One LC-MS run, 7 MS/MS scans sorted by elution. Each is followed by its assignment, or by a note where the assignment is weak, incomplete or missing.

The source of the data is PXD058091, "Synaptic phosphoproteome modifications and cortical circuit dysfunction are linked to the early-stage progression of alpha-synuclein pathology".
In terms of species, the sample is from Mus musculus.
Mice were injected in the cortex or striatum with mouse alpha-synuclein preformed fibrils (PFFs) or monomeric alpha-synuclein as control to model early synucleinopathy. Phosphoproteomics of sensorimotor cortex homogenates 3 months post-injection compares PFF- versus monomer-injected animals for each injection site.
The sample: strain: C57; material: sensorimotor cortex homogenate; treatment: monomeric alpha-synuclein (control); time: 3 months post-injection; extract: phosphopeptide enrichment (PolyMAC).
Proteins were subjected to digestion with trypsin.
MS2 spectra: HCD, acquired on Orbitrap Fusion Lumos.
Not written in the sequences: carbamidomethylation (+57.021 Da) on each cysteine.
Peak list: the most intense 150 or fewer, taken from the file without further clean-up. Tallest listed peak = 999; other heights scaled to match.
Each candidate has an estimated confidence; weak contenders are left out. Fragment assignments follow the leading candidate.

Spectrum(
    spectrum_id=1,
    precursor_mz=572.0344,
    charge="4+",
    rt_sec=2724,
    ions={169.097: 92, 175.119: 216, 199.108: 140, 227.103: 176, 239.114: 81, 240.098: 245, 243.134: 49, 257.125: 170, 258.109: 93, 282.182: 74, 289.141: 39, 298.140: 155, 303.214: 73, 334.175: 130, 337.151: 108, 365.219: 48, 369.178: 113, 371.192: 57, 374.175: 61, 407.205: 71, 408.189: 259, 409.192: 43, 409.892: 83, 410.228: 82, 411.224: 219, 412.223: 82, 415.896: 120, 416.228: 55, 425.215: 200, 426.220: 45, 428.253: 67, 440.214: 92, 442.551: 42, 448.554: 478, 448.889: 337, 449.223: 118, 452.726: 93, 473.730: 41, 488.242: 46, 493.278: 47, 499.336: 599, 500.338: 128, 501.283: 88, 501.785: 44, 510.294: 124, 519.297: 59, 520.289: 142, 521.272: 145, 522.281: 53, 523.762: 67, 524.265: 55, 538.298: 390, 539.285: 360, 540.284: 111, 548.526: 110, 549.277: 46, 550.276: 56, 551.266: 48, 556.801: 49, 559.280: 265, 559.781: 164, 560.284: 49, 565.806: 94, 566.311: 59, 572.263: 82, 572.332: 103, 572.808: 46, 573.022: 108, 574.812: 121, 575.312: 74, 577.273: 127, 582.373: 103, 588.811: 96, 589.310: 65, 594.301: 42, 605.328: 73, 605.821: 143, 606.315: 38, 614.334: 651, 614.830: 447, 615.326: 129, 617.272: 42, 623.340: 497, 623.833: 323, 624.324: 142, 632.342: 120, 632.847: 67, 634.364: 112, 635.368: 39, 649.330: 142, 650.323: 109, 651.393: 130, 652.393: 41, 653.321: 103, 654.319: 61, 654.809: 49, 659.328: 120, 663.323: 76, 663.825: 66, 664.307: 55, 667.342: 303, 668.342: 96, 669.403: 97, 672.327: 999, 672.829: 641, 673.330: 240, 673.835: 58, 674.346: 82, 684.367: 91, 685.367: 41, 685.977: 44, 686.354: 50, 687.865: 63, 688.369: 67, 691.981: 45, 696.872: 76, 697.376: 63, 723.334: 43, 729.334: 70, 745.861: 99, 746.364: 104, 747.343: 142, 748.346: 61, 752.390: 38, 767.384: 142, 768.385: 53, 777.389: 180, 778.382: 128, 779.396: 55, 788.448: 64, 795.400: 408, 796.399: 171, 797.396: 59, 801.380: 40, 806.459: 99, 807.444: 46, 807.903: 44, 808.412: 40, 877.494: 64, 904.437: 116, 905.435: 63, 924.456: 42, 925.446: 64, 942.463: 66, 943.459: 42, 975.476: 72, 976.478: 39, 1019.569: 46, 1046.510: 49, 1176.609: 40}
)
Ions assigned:
175.119: y1 +R
303.214: y2 +K
499.336: y4 +PV
767.384: y6 +ST(+79.97)
904.437: y7 +H
452.726: y7 2+
975.476: y8 +A
488.242: y8 2+
1046.510: y9 +A
523.762: y9 2+
559.280: y10 2+ +A
672.327: y12 2+ +PE
448.554: y12 3+
745.861: y13 2+ +F
257.125: b2 +QQ
425.215: b4 +PA
538.298: b5 +L
667.342: b6 +E
795.400: b7 +Q
942.463: b8 +F
582.373: y5-H3PO4
663.323: y5-NH3
669.403: y6-H3PO4
806.459: y7-H3PO4
877.494: y8-H3PO4
1019.569: y10-H3PO4
510.294: y10-H3PO4 2+
550.276: y10-H2O 2+
574.812: y11-H3PO4 2+
623.340: y12-H3PO4 2+
696.872: y13-H3PO4 2+
801.380: y14-NH3 2+
239.114: b2-H2O
240.098: b2-NH3
337.151: b3-NH3
407.205: b4-H2O
408.189: b4-NH3
520.289: b5-H2O
521.272: b5-NH3
649.330: b6-H2O
777.389: b7-H2O
924.456: b8-H2O
925.446: b8-NH3
169.097: int PA
199.108: int PE-CO
227.103: int PE
243.134: int LE
258.109: int EQ
282.182: int PAL
298.140: int PEA
369.178: int PEAA
371.192: int LEQ
411.224: int PALE
440.214: int PEAAA
539.285: int PALEQ
577.273: int PEAAAH
686.354: int PALEQF
409.192: b4-NH3 isotope
426.220: b4 isotope
448.889: y12 3+ isotope
449.223: y12 3+ 2nd isotope
500.338: y4 isotope
524.265: y9 2+ isotope
540.284: int PALEQ isotope
559.781: y10 2+ isotope
560.284: y10 2+ 2nd isotope
575.312: y11-H3PO4 2+ isotope
668.342: b6 isotope
672.829: y12 2+ isotope
673.330: y12 2+ 2nd isotope
673.835: y12 2+ 3rd isotope
697.376: y13-H3PO4 2+ isotope
746.364: y13 2+ isotope
768.385: y6 isotope
796.399: b7 isotope
797.396: b7 2nd isotope
905.435: y7 isotope
943.459: b8 isotope
976.478: y8 isotope
Possible sequences:
- QQPALEQFPEAAAHST(+79.97)PVKR (fairly confident)
- QQPALEQFPEAAAHS(+79.97)TPVKR (doubtful)
These differ only in where the modification sits.
Calculated mass: 2284.1001 Da
Intensity explained: 66%
Precursor neutral mass: 2284.108 Da
Order not fixed by the main ion series: P3-A4, P9-E10, S15-T16, P17-V18

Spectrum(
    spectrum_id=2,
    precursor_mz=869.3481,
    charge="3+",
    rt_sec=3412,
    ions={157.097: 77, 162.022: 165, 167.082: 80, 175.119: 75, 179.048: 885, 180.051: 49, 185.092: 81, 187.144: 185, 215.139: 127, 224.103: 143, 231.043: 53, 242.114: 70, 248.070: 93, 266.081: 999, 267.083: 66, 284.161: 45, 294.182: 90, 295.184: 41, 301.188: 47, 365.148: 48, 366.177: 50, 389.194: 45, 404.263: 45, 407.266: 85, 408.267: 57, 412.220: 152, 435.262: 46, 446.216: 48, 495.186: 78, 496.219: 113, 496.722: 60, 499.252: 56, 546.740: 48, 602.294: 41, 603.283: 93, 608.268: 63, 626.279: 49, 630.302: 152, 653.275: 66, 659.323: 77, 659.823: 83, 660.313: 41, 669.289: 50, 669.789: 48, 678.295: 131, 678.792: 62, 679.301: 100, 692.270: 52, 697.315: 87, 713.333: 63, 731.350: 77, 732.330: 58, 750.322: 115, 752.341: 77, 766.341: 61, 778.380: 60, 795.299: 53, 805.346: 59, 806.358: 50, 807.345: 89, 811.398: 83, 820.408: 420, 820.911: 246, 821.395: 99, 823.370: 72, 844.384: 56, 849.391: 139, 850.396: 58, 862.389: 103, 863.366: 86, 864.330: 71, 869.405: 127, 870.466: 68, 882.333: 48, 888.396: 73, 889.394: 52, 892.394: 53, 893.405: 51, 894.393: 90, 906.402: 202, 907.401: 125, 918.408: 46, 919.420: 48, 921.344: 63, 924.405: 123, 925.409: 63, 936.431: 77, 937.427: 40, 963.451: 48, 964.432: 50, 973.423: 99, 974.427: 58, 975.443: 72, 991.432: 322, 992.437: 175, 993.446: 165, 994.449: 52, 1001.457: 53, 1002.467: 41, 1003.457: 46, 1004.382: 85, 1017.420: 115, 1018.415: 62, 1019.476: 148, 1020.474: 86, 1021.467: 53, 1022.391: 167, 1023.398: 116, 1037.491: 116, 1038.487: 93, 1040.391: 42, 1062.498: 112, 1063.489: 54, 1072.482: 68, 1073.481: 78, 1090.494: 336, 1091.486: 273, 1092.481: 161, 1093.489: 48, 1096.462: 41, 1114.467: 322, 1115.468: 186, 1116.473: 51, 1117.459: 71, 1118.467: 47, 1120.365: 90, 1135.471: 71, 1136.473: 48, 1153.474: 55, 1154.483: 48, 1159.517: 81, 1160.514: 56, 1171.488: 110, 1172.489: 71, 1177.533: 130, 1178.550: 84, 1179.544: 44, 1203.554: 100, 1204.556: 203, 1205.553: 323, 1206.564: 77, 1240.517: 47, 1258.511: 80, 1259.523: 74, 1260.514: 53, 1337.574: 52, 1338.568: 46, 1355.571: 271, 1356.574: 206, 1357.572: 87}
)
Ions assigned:
179.048: y1 +C
266.081: y2 +S
365.148: y3 +V
1017.420: y9
1114.467: y10 +P
1171.488: y11 +G
1258.511: y12 +S
1355.571: y13 +P
678.295: y13 2+
215.139: b2 +TL
248.070: y2-H2O
1096.462: y10-H2O
1240.517: y12-H2O
669.289: y13-H2O 2+
284.161: b3-H3PO4
412.220: b4-H3PO4
499.252: b5-H3PO4
795.299: b7-H3PO4
882.333: b8-H3PO4
1040.391: b10-H3PO4
1120.365: b10-H2O
1153.474: b11-H3PO4
1337.574: b13-H3PO4
187.144: a2
224.103: int PSG-H2O
242.114: int PSG
389.194: int PPGH
653.275: int PGHTME
180.051: y1 isotope
267.083: y2 isotope
669.789: y13-H2O 2+ isotope
678.792: y13 2+ isotope
1018.415: y9 isotope
1115.468: y10 isotope
1116.473: y10 2nd isotope
1154.483: b11-H3PO4 isotope
1172.489: y11 isotope
1259.523: y12 isotope
1338.568: b13-H3PO4 isotope
1356.574: y13 isotope
1357.572: y13 2nd isotope
Possible sequences:
- TLS(+79.97)QSS(+79.97)ESGTLPSGPPGHTMEVSC (doubtful)
- TLS(+79.97)QSSES(+79.97)GTLPSGPPGHTMEVSC (doubtful)
- TLSQS(+79.97)SES(+79.97)GTLPSGPPGHTMEVSC (doubtful)
- TLSQS(+79.97)S(+79.97)ESGTLPSGPPGHTMEVSC (doubtful)
These differ only in where the modification sits.
Precursor neutral mass: 2605.022 Da

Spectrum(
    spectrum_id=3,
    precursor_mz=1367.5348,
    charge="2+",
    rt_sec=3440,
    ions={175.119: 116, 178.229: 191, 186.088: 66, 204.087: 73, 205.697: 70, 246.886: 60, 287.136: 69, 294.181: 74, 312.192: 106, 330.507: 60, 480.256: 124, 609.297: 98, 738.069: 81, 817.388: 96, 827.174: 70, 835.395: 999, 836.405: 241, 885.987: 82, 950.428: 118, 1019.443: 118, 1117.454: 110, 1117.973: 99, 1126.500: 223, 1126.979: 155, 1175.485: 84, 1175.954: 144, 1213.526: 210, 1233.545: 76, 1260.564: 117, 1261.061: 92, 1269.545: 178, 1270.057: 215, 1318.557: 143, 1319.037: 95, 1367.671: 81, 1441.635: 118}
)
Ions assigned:
175.119: y1 +R
480.256: y4 +SFA
609.297: y5 +E
835.395: y7 +PE
950.428: y8 +D
1175.954: y20 2+
186.088: b2 +GQ
287.136: b3 +T
817.388: y7-H2O
1019.443: y9-H3PO4
1213.526: y11-H3PO4
1441.635: y13-H3PO4
1175.485: y21-H3PO4 2+
1318.557: prec-H3PO4 2+
294.181: int TPL-H2O
312.192: int TPL
836.405: y7 isotope
Possible sequences:
- GQTPLTEGS(+79.97)EDLDGHS(+79.97)DPEESFAR (tentative)
- GQTPLT(+79.97)EGSEDLDGHS(+79.97)DPEESFAR (doubtful)
These differ only in where the modification sits.
Protein's organism: Mus musculus
Precursor neutral mass: 2733.055 Da

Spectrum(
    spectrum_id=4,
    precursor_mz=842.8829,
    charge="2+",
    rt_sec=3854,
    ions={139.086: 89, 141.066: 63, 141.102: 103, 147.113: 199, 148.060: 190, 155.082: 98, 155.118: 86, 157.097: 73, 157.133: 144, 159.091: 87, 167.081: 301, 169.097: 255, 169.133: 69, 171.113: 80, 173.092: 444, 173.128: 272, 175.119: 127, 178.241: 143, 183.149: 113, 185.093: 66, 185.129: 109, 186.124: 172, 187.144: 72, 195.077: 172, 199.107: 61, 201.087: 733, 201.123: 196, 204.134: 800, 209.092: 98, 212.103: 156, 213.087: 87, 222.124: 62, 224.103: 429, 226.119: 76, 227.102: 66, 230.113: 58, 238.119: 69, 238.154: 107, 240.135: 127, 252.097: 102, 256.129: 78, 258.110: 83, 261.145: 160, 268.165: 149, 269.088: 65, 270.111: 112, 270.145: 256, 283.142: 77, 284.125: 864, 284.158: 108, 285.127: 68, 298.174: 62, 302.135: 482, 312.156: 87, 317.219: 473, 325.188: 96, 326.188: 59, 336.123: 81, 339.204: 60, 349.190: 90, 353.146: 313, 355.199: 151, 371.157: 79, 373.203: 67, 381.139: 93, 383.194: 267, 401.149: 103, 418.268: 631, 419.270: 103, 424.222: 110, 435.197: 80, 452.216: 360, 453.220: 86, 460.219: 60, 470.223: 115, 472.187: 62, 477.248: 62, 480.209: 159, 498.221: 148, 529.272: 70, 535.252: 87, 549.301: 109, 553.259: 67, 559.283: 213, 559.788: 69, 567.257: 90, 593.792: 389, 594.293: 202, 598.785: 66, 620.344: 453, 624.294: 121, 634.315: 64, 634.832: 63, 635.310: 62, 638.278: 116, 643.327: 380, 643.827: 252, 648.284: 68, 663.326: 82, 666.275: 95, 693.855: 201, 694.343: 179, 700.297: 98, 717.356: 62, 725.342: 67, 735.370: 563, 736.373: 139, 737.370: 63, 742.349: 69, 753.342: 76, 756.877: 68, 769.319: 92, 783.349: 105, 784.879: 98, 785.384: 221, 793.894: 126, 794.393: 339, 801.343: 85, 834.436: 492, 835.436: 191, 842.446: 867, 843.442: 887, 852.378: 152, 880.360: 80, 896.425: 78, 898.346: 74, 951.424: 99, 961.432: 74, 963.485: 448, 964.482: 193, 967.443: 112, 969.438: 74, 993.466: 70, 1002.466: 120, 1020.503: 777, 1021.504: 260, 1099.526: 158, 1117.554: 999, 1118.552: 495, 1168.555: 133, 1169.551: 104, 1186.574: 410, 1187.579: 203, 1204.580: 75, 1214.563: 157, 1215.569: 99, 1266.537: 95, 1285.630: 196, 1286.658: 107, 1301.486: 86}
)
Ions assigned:
147.113: y1 +K
204.134: y2 +G
317.219: y3 +L
418.268: y4 +T
549.301: y5 +M
620.344: y6 +A
735.370: y7 +D
834.436: y8 +V
963.485: y9 +E
1020.503: y10 +G
1117.554: y11 +P
559.283: y11 2+
201.087: b2 +AE
302.135: b3 +T
186.124: y2-H2O
717.356: y7-H2O
1186.574: y12-H3PO4
1266.537: y12-H2O
593.792: y12-H3PO4 2+
643.327: y13-H3PO4 2+
693.855: y14-H3PO4 2+
284.125: b3-H2O
383.194: b4-H2O
470.223: b5-H3PO4
624.294: b7-H3PO4
753.342: b8-H3PO4
967.443: b10-H3PO4
173.092: a2
793.894: prec-H3PO4 2+
155.082: int PG
171.113: int LG
173.128: int TV-CO
201.123: int TV
498.221: int PGEVD
285.127: b3-H2O isotope
419.270: y4 isotope
559.788: y11 2+ isotope
594.293: y12-H3PO4 2+ isotope
643.827: y13-H3PO4 2+ isotope
736.373: y7 isotope
737.370: y7 2nd isotope
835.436: y8 isotope
964.482: y9 isotope
1021.504: y10 isotope
1118.552: y11 isotope
1187.579: y12-H3PO4 isotope
Possible sequences:
- AETVS(+79.97)PGEVDAMTLGK (confident)
Calculated mass: 1683.7427 Da
Intensity explained: 52%
Protein's organism: Mus musculus
Precursor neutral mass: 1683.751 Da
Order not fixed by the main ion series: A1-E2, V4-S5

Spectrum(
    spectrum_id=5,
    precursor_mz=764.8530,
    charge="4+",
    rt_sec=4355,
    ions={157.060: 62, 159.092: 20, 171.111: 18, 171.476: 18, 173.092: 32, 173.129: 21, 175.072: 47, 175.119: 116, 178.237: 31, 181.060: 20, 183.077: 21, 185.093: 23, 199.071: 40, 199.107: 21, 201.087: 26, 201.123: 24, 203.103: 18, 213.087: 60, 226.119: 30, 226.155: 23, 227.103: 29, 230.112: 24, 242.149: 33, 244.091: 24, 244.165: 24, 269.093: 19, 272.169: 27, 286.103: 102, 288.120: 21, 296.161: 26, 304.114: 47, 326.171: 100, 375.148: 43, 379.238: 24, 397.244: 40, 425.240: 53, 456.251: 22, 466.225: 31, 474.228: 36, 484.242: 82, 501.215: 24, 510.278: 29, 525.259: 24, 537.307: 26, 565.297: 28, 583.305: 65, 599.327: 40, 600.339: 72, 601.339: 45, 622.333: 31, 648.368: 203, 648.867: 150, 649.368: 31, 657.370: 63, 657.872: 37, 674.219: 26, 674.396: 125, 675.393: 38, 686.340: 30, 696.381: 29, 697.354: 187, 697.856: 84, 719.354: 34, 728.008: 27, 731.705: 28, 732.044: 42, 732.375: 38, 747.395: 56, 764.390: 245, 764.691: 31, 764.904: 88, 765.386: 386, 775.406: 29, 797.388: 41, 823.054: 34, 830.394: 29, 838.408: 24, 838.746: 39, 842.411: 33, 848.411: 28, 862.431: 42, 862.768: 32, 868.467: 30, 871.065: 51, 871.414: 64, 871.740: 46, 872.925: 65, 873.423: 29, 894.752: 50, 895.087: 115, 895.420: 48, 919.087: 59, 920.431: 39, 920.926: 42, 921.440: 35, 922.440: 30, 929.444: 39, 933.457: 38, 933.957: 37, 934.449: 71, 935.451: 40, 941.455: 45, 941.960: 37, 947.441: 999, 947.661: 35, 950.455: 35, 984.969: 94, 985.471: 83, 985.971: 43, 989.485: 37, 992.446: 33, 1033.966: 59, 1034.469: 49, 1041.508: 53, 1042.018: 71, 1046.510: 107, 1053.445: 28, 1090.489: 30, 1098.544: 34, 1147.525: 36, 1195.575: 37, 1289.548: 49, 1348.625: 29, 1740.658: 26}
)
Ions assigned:
175.119: y1 +R
674.396: y6
697.354: y12 2+
1033.966: y18 2+
1090.489: y19 2+ +I
823.054: y22 3+ +SSL
871.065: y24 3+ +GS
894.752: y25 3+ +A
175.072: b2 +SS
304.114: b3 +E
375.148: b4 +A
657.370: y6-NH3
648.368: y12-H3PO4 2+
872.925: y16-H3PO4 2+
941.455: y17-H3PO4 2+
984.969: y18-H3PO4 2+
1041.508: y19-H3PO4 2+
157.060: b2-H2O
286.103: b3-H2O
288.120: int SEA
648.867: y12-H3PO4 2+ isotope
649.368: y12-H3PO4 2+ 2nd isotope
697.856: y12 2+ isotope
873.423: y16-H3PO4 2+ isotope
895.087: y25 3+ isotope
895.420: y25 3+ 2nd isotope
941.960: y17-H3PO4 2+ isotope
985.471: y18-H3PO4 2+ isotope
985.971: y18-H3PO4 2+ 2nd isotope
1034.469: y18 2+ isotope
1042.018: y19-H3PO4 2+ isotope
Possible sequences:
- SSEAAGSSSLISHCSSDPADRLS(+79.97)PFLAAR (fairly confident)
Calculated mass: 3055.3706 Da
Intensity explained: 31%
Protein's organism: Mus musculus
Precursor neutral mass: 3055.383 Da
Order not fixed by the main ion series: G6-S7, S8-L10, S12-D17, P18-S23, P24-A28
Another precursor seems to contribute: ASPDLVPMGEWTAR [z=2] - b5 484.242, b6 583.305, y8 947.441, y9 1046.510

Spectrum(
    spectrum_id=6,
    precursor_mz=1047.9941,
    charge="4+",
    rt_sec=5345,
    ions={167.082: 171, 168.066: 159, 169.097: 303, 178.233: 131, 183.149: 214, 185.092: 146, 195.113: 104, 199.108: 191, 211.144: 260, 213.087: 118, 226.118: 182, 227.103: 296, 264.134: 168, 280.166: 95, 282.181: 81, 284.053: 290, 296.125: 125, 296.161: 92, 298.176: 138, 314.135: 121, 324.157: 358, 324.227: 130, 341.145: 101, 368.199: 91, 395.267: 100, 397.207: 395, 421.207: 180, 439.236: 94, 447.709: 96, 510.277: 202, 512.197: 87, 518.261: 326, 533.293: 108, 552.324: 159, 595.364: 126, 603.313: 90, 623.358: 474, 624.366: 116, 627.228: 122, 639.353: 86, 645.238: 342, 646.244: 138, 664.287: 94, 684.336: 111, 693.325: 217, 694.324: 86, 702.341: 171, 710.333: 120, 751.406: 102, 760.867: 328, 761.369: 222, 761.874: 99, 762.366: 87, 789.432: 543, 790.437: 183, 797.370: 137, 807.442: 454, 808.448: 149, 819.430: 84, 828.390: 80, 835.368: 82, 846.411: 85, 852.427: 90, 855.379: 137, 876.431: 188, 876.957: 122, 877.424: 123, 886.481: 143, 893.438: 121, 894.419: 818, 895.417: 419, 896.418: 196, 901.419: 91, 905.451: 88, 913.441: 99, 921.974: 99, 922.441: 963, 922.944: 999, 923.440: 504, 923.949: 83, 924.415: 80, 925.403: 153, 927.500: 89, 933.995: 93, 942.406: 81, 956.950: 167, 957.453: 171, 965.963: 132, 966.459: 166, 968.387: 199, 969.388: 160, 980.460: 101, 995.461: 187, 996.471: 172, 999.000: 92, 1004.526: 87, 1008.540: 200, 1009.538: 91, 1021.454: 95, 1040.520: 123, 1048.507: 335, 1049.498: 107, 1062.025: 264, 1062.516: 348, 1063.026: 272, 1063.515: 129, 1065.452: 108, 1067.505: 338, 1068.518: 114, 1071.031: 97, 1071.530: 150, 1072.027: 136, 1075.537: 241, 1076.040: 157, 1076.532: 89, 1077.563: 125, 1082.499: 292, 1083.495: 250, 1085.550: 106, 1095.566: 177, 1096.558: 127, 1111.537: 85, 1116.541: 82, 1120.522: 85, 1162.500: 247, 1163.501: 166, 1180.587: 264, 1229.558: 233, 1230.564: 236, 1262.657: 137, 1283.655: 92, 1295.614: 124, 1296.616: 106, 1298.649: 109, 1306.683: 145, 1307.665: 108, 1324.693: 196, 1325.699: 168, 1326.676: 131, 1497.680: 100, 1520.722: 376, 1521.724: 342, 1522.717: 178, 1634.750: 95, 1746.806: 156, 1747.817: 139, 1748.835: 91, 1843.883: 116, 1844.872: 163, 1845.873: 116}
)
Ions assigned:
533.293: y4
693.325: y5 +C
893.438: y7 +SI
1067.505: y9 +SS
1180.587: y10 +L
1295.614: y11 +D
1520.722: y13 +PQ
760.867: y13 2+
1746.806: y15 +PE
1843.883: y16 +P
922.441: y16 2+
169.097: b2 +AP
510.277: b5 +MPL
623.358: b6 +L
807.442: b8 +PS
1324.693: b13
913.441: y16-H2O 2+
956.950: y17-H3PO4 2+
1062.025: y19-H3PO4 2+
789.432: b8-H2O
886.481: b9-H2O
1306.683: b13-H2O
595.364: a6
280.166: int LPS-H2O
296.125: int PES-H2O
298.176: int LPS
314.135: int PES
324.157: int PPE
324.227: int PLL
341.145: int PQD
421.207: int PPPE
439.236: int PMPL
518.261: int PPPPE
552.324: int PMPLL
645.238: int PESSED
624.366: b6 isotope
646.244: int PESSED isotope
694.324: y5 isotope
761.369: y13 2+ isotope
761.874: y13 2+ 2nd isotope
790.437: b8-H2O isotope
808.448: b8 isotope
922.944: y16 2+ isotope
923.440: y16 2+ 2nd isotope
923.949: y16 2+ 3rd isotope
957.453: y17-H3PO4 2+ isotope
1068.518: y9 isotope
1296.616: y11 isotope
1325.699: b13 isotope
1521.724: y13 isotope
1522.717: y13 2nd isotope
1747.817: y15 isotope
1844.872: y16 isotope
1845.873: y16 2nd isotope
Possible sequences:
- APMPLLPSPPPPEPESSEDPIS(+79.97)PPEPQDLSSSICKEEK (tentative)
- APMPLLPSPPPPEPES(+79.97)SEDPISPPEPQDLSSSICKEEK (doubtful)
- APMPLLPSPPPPEPESS(+79.97)EDPISPPEPQDLSSSICKEEK (doubtful)
These differ only in where the modification sits.
Protein's organism: Mus musculus
Precursor neutral mass: 4187.947 Da

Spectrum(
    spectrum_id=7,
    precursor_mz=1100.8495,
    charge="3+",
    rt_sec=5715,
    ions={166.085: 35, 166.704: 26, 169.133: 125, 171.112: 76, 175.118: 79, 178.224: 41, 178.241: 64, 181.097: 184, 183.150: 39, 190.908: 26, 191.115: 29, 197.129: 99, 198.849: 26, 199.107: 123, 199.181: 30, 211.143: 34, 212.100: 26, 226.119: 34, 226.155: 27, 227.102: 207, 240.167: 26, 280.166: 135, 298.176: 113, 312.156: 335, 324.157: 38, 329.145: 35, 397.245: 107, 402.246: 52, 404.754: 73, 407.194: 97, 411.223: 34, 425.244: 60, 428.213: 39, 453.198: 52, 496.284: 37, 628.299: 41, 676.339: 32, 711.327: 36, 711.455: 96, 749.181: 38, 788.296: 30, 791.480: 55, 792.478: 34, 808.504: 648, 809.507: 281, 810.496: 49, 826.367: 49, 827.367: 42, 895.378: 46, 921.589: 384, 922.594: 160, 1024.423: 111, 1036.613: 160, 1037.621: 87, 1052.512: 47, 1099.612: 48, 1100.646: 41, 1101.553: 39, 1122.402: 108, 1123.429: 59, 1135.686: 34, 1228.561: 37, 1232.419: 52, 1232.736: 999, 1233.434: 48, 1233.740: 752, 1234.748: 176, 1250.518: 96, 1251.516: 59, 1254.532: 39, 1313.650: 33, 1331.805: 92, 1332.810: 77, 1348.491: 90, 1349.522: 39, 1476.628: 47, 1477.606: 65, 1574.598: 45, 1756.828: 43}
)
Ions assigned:
175.118: y1 +R
402.246: y3 +VQ
711.455: y6 +PLV
808.504: y7 +P
404.754: y7 2+
921.589: y8 +L
1036.613: y9 +D
1135.686: y10 +V
1232.736: y11 +P
1331.805: y12 +V
171.112: b2 +VA
428.213: b5 +GEA
628.299: b7 +AE
791.480: y7-NH3
711.327: b8-H3PO4
826.367: b9-H3PO4
1122.402: b11-H3PO4
1348.491: b13-H3PO4
1574.598: b15-H3PO4
169.133: int VP-CO
181.097: int PT-H2O
183.150: int LP-CO
197.129: int VP
199.107: int PT
211.143: int LP
227.102: int EP
280.166: int PTV-H2O
298.176: int PTV
312.156: int PVD
324.157: int PEP
329.145: int AGEA
397.245: int PTVV
411.223: int VPVD
453.198: int EPEP
792.478: y7-NH3 isotope
809.507: y7 isotope
827.367: b9-H3PO4 isotope
922.594: y8 isotope
1037.621: y9 isotope
1233.740: y11 isotope
1234.748: y11 2nd isotope
1332.810: y12 isotope
Possible sequences:
- VAGEAAET(+79.97)DS(+79.97)EPEPEPTVVPVDLPPLVVQR (leaning)
- VAGEAAETDS(+79.97)EPEPEPT(+79.97)VVPVDLPPLVVQR (doubtful)
- VAGEAAET(+79.97)DSEPEPEPT(+79.97)VVPVDLPPLVVQR (doubtful)
These differ only in where the modification sits.
Protein's organism: Mus musculus
Precursor neutral mass: 3299.527 Da